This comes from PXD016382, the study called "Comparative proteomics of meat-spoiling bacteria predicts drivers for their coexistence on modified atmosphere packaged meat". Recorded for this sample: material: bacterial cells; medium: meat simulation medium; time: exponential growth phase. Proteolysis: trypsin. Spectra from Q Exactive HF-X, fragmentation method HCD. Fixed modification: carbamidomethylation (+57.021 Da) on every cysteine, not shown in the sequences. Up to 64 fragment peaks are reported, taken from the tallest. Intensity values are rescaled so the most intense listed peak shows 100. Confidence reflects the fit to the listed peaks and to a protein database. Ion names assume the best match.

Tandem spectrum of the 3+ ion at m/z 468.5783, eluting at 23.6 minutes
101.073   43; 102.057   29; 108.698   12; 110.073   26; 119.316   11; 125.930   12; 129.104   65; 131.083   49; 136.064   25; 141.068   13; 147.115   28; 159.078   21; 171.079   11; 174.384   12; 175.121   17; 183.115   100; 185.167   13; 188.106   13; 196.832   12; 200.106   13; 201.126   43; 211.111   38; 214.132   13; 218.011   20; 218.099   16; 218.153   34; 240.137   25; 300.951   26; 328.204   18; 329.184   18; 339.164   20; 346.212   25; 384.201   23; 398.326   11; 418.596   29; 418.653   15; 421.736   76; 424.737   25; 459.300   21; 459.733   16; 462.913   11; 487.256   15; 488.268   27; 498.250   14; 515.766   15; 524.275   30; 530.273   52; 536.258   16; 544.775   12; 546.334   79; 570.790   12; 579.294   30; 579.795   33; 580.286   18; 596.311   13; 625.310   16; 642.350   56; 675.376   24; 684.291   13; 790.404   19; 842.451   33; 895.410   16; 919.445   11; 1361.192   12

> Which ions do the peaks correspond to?
101.073 imm(Q)
102.057 a1
129.104 y1-H2O
147.115 y1
201.126 a2
211.111 b2-H2O
218.153 y2
328.204 y3-H2O
329.184 a3
346.212 y3
459.300 y4
515.766 y9-NH3²⁺
524.275 y9²⁺
546.334 y5
579.294 y10-H2O²⁺
579.795 y10-NH3²⁺
596.311 b5-H2O
675.376 y6
790.404 y7
919.445 y8

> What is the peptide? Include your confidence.
* EVQKEN(+0.98)ESLQAK, 0.99